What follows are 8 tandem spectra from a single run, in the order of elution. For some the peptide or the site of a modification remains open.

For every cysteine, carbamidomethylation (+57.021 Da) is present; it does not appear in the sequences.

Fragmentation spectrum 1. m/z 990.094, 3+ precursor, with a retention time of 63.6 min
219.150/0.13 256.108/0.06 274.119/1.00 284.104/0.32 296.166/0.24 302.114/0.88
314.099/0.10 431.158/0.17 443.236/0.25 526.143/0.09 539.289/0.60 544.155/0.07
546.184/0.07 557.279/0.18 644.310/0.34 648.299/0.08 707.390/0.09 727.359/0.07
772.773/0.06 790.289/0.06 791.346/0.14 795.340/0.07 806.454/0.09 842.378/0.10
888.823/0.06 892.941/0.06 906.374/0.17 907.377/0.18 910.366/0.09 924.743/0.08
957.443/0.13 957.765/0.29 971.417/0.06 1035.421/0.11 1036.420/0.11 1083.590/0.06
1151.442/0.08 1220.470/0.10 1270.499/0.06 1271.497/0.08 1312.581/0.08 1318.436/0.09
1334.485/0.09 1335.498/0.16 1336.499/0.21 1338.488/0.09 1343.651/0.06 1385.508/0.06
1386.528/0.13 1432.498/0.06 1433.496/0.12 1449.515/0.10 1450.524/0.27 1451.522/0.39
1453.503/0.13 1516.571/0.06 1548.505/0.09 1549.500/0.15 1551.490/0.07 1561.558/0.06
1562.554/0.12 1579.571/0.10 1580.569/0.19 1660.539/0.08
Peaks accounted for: y7 at 707.390; y10 +DEK[Label:2H(4)] at 1083.590; y23-H3PO4^2 at 1312.581; b7-H3PO4 at 790.289; b19-NH3^2 at 1151.442; a2 at 219.150; p-H3PO4^3 at 957.443
Ranking: {"VFDDES[Phospho]DEK[Label:2H(4)]EDEEYADEK[Label:2H(4)]GLEAADK[Label:2H(4)]": 0.55, "VFDDESDEK[Label:2H(4)]EDEEY[Phospho]ADEK[Label:2H(4)]GLEAADK[Label:2H(4)]": 0.05}
These differ only in where the modification sits.

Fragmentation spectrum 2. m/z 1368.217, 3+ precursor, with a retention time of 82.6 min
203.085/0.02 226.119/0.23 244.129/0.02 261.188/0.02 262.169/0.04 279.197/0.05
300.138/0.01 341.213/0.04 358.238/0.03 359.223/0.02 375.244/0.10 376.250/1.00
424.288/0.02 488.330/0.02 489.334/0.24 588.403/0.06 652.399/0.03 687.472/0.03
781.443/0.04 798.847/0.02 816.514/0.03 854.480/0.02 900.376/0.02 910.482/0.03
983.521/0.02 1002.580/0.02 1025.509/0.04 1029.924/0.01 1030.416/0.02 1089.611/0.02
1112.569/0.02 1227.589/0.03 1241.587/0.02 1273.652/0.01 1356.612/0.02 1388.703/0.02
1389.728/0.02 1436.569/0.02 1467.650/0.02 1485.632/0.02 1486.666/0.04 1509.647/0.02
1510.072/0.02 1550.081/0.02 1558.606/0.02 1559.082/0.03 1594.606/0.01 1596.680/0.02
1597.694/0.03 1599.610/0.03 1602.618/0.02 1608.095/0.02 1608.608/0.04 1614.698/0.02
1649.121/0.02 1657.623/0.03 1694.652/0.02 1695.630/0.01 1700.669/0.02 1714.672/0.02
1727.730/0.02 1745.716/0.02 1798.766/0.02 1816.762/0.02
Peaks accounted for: y2 +QK[Label:2H(4)] at 279.197; y3 +P at 376.250; y4 +I at 489.334; y5 +V at 588.403; y6 +V at 687.472; y7 +E at 816.514; y9 +GE at 1002.580; y10 +S at 1089.611; y13 +DDS[Phospho] at 1486.666; b2 +MA at 203.085; b3 +P at 300.138; b8 at 854.480; b9 +E at 983.521; b10 +E at 1112.569; b11 +D at 1227.589; y2-H2O at 261.188; y2-NH3 at 262.169; y3-H2O at 358.238; y3-NH3 at 359.223; y12-H3PO4 at 1273.652; y14-H2O at 1597.694; y15-NH3 at 1727.730; y18-NH3^2 at 1029.924; b16-H3PO4 at 1798.766; internal PQ at 226.119; internal PPPK[Label:2H(4)] at 424.288; internal PPPK[Label:2H(4)]EV at 652.399
Ranking: {"MAPPPK[Label:2H(4)]EVEEDS[Phospho]EDEEMSEDEEDDS[Phospho]SGEEVVIPQK[Label:2H(4)]": 0.45, "MAPPPK[Label:2H(4)]EVEEDSEDEEMS[Phospho]EDEEDDS[Phospho]SGEEVVIPQK[Label:2H(4)]": 0.45}
These differ only in where the modification sits.
Taxon: Homo sapiens

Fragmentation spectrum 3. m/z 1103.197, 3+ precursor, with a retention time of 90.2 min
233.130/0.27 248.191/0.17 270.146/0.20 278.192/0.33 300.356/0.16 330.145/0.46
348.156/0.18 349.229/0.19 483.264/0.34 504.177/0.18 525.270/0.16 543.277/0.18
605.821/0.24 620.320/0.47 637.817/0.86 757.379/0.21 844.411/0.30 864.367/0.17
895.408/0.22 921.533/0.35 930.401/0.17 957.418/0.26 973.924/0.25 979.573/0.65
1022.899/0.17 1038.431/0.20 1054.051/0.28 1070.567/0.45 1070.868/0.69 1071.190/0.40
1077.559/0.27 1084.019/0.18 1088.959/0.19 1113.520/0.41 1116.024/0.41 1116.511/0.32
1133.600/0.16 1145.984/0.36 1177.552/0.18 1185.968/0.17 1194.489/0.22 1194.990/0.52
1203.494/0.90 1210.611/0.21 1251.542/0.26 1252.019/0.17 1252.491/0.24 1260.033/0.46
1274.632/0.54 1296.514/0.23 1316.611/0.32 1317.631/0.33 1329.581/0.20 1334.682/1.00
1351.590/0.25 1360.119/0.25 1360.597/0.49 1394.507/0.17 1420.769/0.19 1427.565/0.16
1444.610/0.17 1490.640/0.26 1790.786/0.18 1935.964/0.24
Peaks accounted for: y10 at 1177.552; y11 +P at 1274.632; y11^2 at 637.817; y16^2 at 895.408; y21^2 at 1116.024; b9 at 1077.559; y11-CH4SO^2 at 605.821; y17-NH3^2 at 930.401; y21-CH4SO^2 at 1084.019; b9-H3PO4 at 979.573; b14-H3PO4 at 1420.769; b19-H3PO4 at 1935.964
Ranking: {"T[Phospho]PPR[Label:13C(6)]DLPTIPGVTSPSSDEPPM[Oxidation]EASQSHLR[Label:13C(6)]": 0.55}

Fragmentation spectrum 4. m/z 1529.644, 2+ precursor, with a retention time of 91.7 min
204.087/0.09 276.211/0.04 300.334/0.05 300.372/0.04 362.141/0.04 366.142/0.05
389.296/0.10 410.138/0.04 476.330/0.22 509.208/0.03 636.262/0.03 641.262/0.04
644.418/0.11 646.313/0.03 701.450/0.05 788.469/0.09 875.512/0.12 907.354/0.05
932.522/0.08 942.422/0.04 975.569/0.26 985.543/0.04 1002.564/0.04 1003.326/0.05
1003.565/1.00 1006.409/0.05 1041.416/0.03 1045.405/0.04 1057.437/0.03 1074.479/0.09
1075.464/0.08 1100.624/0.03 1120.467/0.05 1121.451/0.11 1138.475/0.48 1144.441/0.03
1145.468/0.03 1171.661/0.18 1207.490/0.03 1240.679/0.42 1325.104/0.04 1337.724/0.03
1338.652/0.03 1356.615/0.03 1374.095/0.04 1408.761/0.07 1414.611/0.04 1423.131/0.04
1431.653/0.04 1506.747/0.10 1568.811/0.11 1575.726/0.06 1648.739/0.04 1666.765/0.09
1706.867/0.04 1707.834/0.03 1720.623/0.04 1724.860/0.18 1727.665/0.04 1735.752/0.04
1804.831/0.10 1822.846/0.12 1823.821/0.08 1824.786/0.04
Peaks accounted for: y5 at 641.262; y9 at 1041.416; y10 +P at 1138.475; y15 at 1720.623; b2 +R[Label:13C(6)]L at 276.211; b3 +L at 389.296; b4 +S at 476.330; b6 +PA at 644.418; b7 +G at 701.450; b8 +S at 788.469; b9 +S at 875.512; b10 +G at 932.522; b11 +A at 1003.565; b12 +P at 1100.624; b13 +A at 1171.661; b14 +S[Phospho] at 1338.652; b16 +PA at 1506.747; b17 +C at 1666.765; y10-CH4SO at 1074.479; y10-H2O at 1120.467; y10-NH3 at 1121.451; y11-H3PO4 at 1207.490; b11-H2O at 985.543; b14-H3PO4 at 1240.679; b15-H3PO4 at 1337.724; b16-H3PO4 at 1408.761; b17-H3PO4 at 1568.811; b17-H2O at 1648.739; b19-H3PO4 at 1822.846; b28-H3PO4^2 at 1414.611; a11 at 975.569; internal M[Oxidation]DV at 362.141; internal FM[Oxidation]D at 410.138; internal FM[Oxidation]DV at 509.208
Ranking: {"R[Label:13C(6)]LLSPAGSSGAPAS[Phospho]PACSS[Phospho]PPSSEFM[Oxidation]DVN": 0.95, "R[Label:13C(6)]LLSPAGSSGAPAS[Phospho]PACS[Phospho]SPPSSEFM[Oxidation]DVN": 0.05}
These differ only in where the modification sits.
Backbone bonds with an ion: 17 of 28; Taxon: Homo sapiens

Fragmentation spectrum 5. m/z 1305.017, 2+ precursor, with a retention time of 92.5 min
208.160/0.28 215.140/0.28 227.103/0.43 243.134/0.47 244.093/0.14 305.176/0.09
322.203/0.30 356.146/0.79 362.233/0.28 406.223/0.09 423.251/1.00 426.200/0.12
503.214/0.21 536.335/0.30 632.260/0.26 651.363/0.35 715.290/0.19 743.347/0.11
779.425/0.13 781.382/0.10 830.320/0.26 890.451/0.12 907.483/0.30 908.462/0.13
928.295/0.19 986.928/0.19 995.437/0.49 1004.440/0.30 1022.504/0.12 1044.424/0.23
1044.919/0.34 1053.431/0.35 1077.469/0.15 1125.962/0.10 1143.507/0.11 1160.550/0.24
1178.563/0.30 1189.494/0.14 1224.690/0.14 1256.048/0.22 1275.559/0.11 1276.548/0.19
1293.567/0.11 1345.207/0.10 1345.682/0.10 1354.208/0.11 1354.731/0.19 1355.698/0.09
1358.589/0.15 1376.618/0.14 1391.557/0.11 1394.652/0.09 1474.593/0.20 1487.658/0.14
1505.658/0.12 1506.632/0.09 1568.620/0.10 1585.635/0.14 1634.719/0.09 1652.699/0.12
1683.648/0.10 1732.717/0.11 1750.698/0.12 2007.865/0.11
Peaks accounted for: y2 +GK[Label:2H(4)] at 208.160; y3 +N at 322.203; y4 +T at 423.251; y5 +I at 536.335; y6 +D at 651.363; y7 +Q at 779.425; y8 +Q at 907.483; y9 +D at 1022.504; y10 +S[Phospho] at 1189.494; y11 +S at 1276.548; y12 +D at 1391.557; b2 +EL at 243.134; y3-NH3 at 305.176; y4-NH3 at 406.223; y8-NH3 at 890.451; y11-H3PO4 at 1178.563; y13-H3PO4 at 1474.593; y15-H3PO4 at 1750.698; y18-H3PO4^2 at 1053.431; a2 at 215.140; internal PE at 227.103; internal DQ at 244.093; internal PEE at 356.146; internal PEEF at 503.214; internal PEEFE at 632.260
Ranking: {"ELYPEEFET[Phospho]DSS[Phospho]DQQDITNGK[Label:2H(4)]": 0.55, "ELYPEEFET[Phospho]DS[Phospho]SDQQDITNGK[Label:2H(4)]": 0.40}
These differ only in where the modification sits.
Taxon: Homo sapiens

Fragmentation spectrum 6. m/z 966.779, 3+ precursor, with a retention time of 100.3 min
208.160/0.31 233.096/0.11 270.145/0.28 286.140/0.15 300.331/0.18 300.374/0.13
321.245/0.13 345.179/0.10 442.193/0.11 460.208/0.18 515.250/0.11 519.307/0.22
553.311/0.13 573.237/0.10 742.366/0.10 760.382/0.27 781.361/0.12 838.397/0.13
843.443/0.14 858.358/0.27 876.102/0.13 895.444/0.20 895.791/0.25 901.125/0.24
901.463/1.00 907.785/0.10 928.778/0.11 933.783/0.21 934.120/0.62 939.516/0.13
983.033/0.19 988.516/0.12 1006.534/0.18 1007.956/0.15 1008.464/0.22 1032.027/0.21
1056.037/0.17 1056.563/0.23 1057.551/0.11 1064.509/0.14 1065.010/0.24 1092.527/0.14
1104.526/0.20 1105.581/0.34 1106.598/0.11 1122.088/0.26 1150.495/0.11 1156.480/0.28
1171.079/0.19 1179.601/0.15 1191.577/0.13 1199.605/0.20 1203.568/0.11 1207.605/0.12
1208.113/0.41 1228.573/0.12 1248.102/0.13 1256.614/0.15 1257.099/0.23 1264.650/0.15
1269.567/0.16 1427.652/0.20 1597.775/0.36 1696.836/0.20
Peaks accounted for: y2 +GK[Label:2H(4)] at 208.160; y3 +I at 321.245; b4 at 345.179; b5 +D at 460.208; b13 at 1427.652; b15 +AV at 1597.775; b16 +V at 1696.836; y5-H3PO4 at 519.307; y8-H3PO4 at 858.358; y10-H3PO4 at 1104.526; y18-H3PO4^2 at 988.516; y19-H3PO4^2 at 1032.027; y21-H3PO4^2 at 1171.079; y23-H3PO4^2 at 1257.099; b3-H2O at 270.145; b5-H2O at 442.193; b6-H2O at 573.237; b11-H2O at 1179.601; b21-H3PO4^2 at 1092.527; p-H3PO4^3 at 934.120; internal LGD at 286.140
Ranking: {"SSLGDMFSPIR[Label:13C(6)]DDAVVNK[Label:2H(4)]GS[Phospho]DES[Phospho]IGK[Label:2H(4)]": 0.90}
Backbone bonds with an ion: 7 of 25; Taxon: Homo sapiens

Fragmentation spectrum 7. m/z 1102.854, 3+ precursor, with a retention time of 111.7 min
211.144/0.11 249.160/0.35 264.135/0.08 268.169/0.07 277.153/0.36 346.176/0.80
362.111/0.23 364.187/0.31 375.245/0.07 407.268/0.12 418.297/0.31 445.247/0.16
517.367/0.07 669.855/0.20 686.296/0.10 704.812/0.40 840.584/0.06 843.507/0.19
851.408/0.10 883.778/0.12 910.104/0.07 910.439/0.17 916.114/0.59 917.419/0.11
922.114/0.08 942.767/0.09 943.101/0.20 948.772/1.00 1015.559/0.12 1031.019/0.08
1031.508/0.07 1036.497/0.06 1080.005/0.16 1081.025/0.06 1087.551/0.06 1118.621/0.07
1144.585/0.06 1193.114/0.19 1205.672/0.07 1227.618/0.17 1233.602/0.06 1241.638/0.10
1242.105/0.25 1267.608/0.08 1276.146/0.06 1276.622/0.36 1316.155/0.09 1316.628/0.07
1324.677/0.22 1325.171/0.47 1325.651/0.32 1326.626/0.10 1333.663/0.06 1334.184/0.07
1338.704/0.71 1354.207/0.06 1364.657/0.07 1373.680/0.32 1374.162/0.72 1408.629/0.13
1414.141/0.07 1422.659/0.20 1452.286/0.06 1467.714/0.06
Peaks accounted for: y2 +SR[Label:13C(6)] at 268.169; y7 at 843.507; y9 +GD at 1015.559; y10 +E at 1144.585; y11 +P at 1241.638; y12 +P at 1338.704; y12^2 at 669.855; y18^2 at 1036.497; y19^2 +S at 1080.005; y22^2 +PNI at 1242.105; y25^2 +PPS[Phospho] at 1422.659; b2 +YL at 277.153; b3 +S at 364.187; y19-H3PO4^2 at 1031.019; y20-H3PO4^2 at 1087.551; y22-H3PO4^2 at 1193.114; y22-NH3^2 at 1233.602; y23-H3PO4^2 at 1276.622; y25-H3PO4^2 at 1373.680; y25-NH3^2 at 1414.141; b3-H2O at 346.176; b4-H2O at 445.247; b13-H3PO4 at 1325.651; a2 at 249.160; internal PPS[Phospho] at 362.111; internal PPS[Phospho]PNI at 686.296
Ranking: {"YLSVPPS[Phospho]PNISTSESR[Label:13C(6)]S[Phospho]PPEGDTTLFLSR[Label:13C(6)]": 0.40, "YLSVPPS[Phospho]PNISTS[Phospho]ESR[Label:13C(6)]SPPEGDTTLFLSR[Label:13C(6)]": 0.20, "YLSVPPS[Phospho]PNISTSES[Phospho]R[Label:13C(6)]SPPEGDTTLFLSR[Label:13C(6)]": 0.20, "YLSVPPS[Phospho]PNIST[Phospho]SESR[Label:13C(6)]SPPEGDTTLFLSR[Label:13C(6)]": 0.10}
These differ only in where the modification sits.
Taxon: Homo sapiens

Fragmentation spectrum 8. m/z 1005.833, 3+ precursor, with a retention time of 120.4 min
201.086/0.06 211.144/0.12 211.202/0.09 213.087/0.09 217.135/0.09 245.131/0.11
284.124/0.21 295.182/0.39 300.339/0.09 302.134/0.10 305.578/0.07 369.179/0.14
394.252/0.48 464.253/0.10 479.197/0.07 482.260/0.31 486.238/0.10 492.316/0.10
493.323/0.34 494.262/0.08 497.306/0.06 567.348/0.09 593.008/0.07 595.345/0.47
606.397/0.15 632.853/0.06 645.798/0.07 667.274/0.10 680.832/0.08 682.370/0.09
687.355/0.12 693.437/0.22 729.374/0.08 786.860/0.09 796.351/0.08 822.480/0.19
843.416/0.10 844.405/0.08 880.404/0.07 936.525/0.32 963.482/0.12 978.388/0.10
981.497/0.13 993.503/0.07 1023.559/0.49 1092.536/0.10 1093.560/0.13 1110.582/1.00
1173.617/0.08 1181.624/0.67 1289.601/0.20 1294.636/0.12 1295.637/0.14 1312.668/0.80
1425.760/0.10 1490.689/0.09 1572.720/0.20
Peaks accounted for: y2 +NR[Label:13C(6)] at 295.182; y3 +V at 394.252; y4 +V at 493.323; y5 +L at 606.397; y6 +S at 693.437; y7 +E at 822.480; y8 +N at 936.525; y9 +S at 1023.559; y10 +S at 1110.582; y11 +A at 1181.624; y12 +M at 1312.668; y13 +I at 1425.760; b5 at 482.260; b6 +I at 595.345; b7 +S at 682.370; b12 at 1289.601; y10-NH3 at 1093.560; y12-H2O at 1294.636; y12-NH3 at 1295.637; b5-H2O at 464.253; b10-H3PO4 at 981.497; b15-H2O at 1572.720; a6 at 567.348; internal AE at 201.086; internal PI at 211.144; internal IM at 245.131; internal AET-H2O at 284.124; internal AET at 302.134; internal DGPV at 369.179
Ranking: {"IDGPVISEST[Phospho]PIAETIMASSNESLVVNR[Label:13C(6)]": 0.50, "IDGPVISES[Phospho]TPIAETIMASSNESLVVNR[Label:13C(6)]": 0.40}
These differ only in where the modification sits.
Taxon: Homo sapiens

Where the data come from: Origin (species): Homo sapiens. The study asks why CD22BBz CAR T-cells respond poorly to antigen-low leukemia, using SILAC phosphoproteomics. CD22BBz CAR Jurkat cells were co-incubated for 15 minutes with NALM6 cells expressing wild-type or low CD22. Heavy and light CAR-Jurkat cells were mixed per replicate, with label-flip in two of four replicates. Sample details: strain: Jurkat (CD22BBz CAR clone) co-incubated with NALM6; material: cells; time: 15 min co-incubation; extract: phosphopeptides (TiO2 and Fe-NTA enrichment); fraction: high pH fraction 6. Digested with trypsin. Note that the data were acquired on Q Exactive HF-X with HCD fragmentation.